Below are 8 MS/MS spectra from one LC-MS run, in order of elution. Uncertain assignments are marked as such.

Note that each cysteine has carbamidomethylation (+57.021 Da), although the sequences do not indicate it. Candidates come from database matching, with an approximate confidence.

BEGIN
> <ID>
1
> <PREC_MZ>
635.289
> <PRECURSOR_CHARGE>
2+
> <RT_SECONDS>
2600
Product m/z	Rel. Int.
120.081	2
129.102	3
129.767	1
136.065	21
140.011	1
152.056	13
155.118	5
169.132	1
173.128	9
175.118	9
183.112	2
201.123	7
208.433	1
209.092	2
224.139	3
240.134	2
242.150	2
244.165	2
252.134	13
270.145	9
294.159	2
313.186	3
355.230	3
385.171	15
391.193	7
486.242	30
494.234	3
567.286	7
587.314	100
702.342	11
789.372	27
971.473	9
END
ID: LSS[Phospho]LSDPVSER
Reliability: confident
Close rivals: n/a
Protein's organism: Homo sapiens
Residues the ladder does not order: L1-S2, S3-L4, P7-V8, S9-E10
Ions assigned: 175.118 y1; 391.193 y3; 587.314 y5; 294.159 y5²⁺; 702.342 y6; 789.372 y7; 201.123 b2; 971.473 y9-H3PO4; 486.242 y9-H3PO4²⁺; 183.112 b2-H2O; 270.145 b3-H3PO4; 173.128 a2

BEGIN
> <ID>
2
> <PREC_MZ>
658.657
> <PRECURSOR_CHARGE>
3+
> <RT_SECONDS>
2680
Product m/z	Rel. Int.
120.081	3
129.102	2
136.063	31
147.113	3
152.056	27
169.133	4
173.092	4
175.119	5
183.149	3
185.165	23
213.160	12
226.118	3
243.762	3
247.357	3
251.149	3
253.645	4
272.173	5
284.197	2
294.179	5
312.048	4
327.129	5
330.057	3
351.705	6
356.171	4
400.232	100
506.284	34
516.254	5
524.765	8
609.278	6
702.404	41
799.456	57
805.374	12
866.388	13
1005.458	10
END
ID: GNNFNHIS[Phospho]PIPPVPHPR isolated at M+1
Reliability: probable
Close rivals: n/a
Residues the ladder does not order: G1-I10, P12-V13, P14-H15
Ions assigned: 175.119 y1; 272.173 y2; 506.284 y4; 253.645 y4²⁺; 702.404 y6; 351.705 y6²⁺; 799.456 y7; 400.232 y7²⁺; 866.388 b8-H3PO4; 251.149 internal-HI; 294.179 internal-PPV; 120.081 immonium F

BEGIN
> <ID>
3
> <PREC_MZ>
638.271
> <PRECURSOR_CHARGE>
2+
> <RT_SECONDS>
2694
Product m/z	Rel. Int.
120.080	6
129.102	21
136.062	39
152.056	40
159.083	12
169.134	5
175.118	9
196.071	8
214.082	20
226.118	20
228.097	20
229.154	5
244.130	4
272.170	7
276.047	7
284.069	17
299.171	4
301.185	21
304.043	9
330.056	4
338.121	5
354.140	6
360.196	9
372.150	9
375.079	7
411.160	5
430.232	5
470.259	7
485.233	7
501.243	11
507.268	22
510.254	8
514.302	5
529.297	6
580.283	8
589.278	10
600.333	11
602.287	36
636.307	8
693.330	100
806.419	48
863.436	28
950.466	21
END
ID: SAS[Phospho]SGLGEFNAR
Reliability: possible
Close rivals: S[Phospho]ASSGLGEFNAR - possible
Positional isomers that this scan does not fully resolve.
Protein's organism: Homo sapiens
Ions assigned under the best match: 175.118 y1; 360.196 y3; 507.268 y4; 636.307 y5; 693.330 y6; 806.419 y7; 863.436 y8; 950.466 y9; 228.097 b3-H3PO4; 372.150 b5-H3PO4; 485.233 b6-H3PO4; 589.278 precursor-H3PO4²⁺; 120.080 immonium F

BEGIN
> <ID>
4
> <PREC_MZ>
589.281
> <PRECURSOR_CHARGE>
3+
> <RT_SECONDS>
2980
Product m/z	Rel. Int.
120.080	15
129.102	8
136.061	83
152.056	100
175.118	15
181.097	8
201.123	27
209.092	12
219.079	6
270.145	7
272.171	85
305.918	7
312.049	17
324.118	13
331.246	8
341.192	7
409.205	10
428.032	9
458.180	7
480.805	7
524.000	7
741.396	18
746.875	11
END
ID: KASS[Phospho]LDS[Phospho]AVPIAPPPR
Reliability: unlikely
Close rivals: KAS[Phospho]SLDS[Phospho]AVPIAPPPR - unlikely; KAS[Phospho]S[Phospho]LDSAVPIAPPPR - unlikely; KIEEVRDAMENEM[Oxidation]R - unlikely
Ions assigned under the best match: 175.118 y1; 272.171 y2; 270.145 b3-NH3; 219.079 b4-NH3²⁺

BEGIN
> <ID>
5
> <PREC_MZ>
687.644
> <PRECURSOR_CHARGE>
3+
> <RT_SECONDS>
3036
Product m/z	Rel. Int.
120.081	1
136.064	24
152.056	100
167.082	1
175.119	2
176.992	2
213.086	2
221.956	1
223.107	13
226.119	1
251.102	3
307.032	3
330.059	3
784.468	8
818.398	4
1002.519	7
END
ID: SYSS[Phospho]PDITQAIQEEEKR
Reliability: likely
Close rivals: SYS[Phospho]SPDITQAIQEEEKR - unlikely; SYSSPDIT[Phospho]QAIQEEEKR - unlikely
Positional isomers that this scan does not fully resolve.
Protein's organism: Homo sapiens
Ions assigned under the best match: 175.119 y1; 818.398 y6; 1002.519 y8; 251.102 b2; 223.107 a2

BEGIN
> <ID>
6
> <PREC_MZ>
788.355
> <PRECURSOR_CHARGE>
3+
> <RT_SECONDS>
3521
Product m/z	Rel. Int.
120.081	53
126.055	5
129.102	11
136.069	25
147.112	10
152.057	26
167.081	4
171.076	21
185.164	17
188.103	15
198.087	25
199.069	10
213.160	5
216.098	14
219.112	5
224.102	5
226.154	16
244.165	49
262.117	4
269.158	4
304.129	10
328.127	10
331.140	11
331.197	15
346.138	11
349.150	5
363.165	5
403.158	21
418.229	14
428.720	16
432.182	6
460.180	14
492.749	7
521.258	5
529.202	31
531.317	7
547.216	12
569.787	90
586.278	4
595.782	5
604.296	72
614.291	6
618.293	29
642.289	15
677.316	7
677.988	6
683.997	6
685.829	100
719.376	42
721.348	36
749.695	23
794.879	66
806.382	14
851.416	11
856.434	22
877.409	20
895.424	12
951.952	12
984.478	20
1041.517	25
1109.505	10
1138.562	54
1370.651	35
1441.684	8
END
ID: QSFGGSLFAYS[Phospho]PGGAHGMLSSPK
Reliability: confident
Close rivals: n/a
Protein's organism: Homo sapiens
Residues the ladder does not order: Q1-S2, G4-A9, Y10-S11, G14-A15, G17-M18
Ions assigned: 147.112 y1; 244.165 y2; 331.197 y3; 418.229 y4; 531.317 y5; 719.376 y7; 856.434 y8; 428.720 y8²⁺; 492.749 y10²⁺; 1041.517 y11; 521.258 y11²⁺; 1138.562 y12; 569.787 y12²⁺; 216.098 b2; 363.165 b3; 895.424 b9; 129.102 y1-H2O; 226.154 y2-H2O; 604.296 y13-H3PO4²⁺; 1370.651 y14-H3PO4; 685.829 y14-H3PO4²⁺; 1441.684 y15-H3PO4; 721.348 y15-H3PO4²⁺; 794.879 y16-H3PO4²⁺; 851.416 y17-H3PO4²⁺; 951.952 y20-H3PO4²⁺; 198.087 b2-H2O; 199.069 b2-NH3; 346.138 b3-NH3; 403.158 b4-NH3; 460.180 b5-NH3; 547.216 b6-NH3; 806.382 b8-H2O; 877.409 b9-H2O; 188.103 a2; 219.112 internal-FA; 262.117 internal-FGG; 349.150 internal-SFGG; 120.081 immonium F

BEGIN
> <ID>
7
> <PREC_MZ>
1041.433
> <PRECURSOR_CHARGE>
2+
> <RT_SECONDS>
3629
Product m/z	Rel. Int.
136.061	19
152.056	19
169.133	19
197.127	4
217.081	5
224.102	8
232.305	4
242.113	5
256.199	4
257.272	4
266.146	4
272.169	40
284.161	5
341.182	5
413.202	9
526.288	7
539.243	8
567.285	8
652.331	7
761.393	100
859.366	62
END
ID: GSPVS[Phospho]EIGWETPPPES[Phospho]PR
Reliability: possible
Close rivals: GSPVSEIGWET[Phospho]PPPES[Phospho]PR - possible; GS[Phospho]PVSEIGWETPPPES[Phospho]PR - unlikely
Positional isomers that this scan does not fully resolve.
Protein's organism: Homo sapiens
Ions assigned under the best match: 272.169 y2; 859.366 y7; 242.113 b3; 341.182 b4; 567.285 y5-H3PO4; 761.393 y7-H3PO4; 224.102 b3-H2O; 539.243 b6-H3PO4; 652.331 b7-H3PO4; 169.133 internal-PV-CO; 197.127 internal-PV; 284.161 internal-SPV

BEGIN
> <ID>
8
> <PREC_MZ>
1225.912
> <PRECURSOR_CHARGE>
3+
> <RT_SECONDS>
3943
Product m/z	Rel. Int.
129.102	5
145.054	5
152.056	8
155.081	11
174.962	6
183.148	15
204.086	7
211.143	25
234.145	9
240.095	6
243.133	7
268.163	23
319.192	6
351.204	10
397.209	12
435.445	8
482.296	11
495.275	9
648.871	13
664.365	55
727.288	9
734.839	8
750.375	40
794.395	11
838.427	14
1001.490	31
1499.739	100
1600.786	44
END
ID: KLDDQS[Phospho]EDEALELEGPLITPGSGSIYSSPGLYSK
Reliability: probable
Close rivals: n/a
Protein's organism: Homo sapiens
Residues the ladder does not order: K1-E12, L13-I18, P20-I25, P29-L31, S33-K34
Ions assigned: 234.145 y2; 397.209 y3; 664.365 y6; 838.427 y8; 1001.490 y9; 1499.739 y15; 750.375 y15²⁺; 1600.786 y16; 727.288 b12²⁺; 129.102 y1-H2O; 734.839 b13-H3PO4²⁺; 155.081 internal-GP; 183.148 internal-PL-CO; 211.143 internal-PL; 243.133 internal-LE; 268.163 internal-GPL

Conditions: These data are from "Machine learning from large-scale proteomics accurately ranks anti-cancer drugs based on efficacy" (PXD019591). The origin of the sample is Homo sapiens. Experimental condition: material: cancer cell line. Protease for the digest: trypsin. The measurements were made on Q Exactive Plus.